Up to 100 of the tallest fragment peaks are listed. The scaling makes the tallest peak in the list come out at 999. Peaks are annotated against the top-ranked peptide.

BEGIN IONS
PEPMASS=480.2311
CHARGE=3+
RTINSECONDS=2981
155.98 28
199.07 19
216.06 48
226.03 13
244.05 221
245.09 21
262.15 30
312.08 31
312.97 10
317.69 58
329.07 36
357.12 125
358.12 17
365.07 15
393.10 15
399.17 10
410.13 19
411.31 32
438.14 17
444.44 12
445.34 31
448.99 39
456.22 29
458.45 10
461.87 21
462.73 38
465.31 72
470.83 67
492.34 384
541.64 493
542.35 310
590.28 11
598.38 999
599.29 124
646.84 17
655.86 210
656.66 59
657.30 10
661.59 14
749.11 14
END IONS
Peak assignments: {"y2+": 262.15, "y5++": 317.69, "y7++": 448.99, "y8++": 492.34, "y9++": 541.64, "y10++": 598.38, "y11++": 655.86, "b2+": 244.05, "b3+": 357.12, "b4+": 456.22, "a2+": 216.06, "a3+": 329.07, "b3+ 13C": 358.12}
Shortlist:
* (cam)-ADIVSFDDKESR [80%]

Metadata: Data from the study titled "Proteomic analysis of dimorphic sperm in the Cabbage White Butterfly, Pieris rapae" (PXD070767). Sample: Pieris rapae rapae. The sample: health: wild-caught adult male. The digestion used trypsin. Instrument used: Orbitrap Fusion Lumos. Fragmentation used: CID. Fragment m/z values are accurate only to about 0.5.